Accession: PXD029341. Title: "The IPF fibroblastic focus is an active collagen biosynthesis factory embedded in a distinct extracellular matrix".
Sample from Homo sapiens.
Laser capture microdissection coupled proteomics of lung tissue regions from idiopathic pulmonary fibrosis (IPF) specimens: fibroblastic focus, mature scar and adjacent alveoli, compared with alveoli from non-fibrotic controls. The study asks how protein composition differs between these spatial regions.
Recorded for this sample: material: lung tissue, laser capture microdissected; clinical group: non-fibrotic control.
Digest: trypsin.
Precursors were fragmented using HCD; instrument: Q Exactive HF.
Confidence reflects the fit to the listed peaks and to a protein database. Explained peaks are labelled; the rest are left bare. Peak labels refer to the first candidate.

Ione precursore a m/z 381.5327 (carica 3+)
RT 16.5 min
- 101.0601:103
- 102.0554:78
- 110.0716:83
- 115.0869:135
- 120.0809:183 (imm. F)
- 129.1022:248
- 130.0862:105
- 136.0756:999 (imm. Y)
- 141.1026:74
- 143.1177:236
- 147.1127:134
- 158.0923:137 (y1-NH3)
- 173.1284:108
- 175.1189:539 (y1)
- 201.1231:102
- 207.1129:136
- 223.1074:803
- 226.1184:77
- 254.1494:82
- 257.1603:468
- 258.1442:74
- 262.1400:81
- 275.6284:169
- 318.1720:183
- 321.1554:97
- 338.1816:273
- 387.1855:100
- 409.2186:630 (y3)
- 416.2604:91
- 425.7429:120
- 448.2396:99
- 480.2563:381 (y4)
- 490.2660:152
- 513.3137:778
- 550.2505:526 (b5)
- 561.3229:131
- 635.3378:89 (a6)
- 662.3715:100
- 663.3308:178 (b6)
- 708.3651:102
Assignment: ITDYGLASFR, probable, 85%
Formula: C52H79N13O16; Monoisotopic mass: 1141.5768 Da; Explained intensity: 40%; Bonds covered: 4 of 9; Protein: Atrial natriuretic peptide receptor 2 (NPR2, P20594); Position in protein: 660-669; Neutral mass: 1141.576 Da; Residues the ladder does not order: I1-G5, S8-F9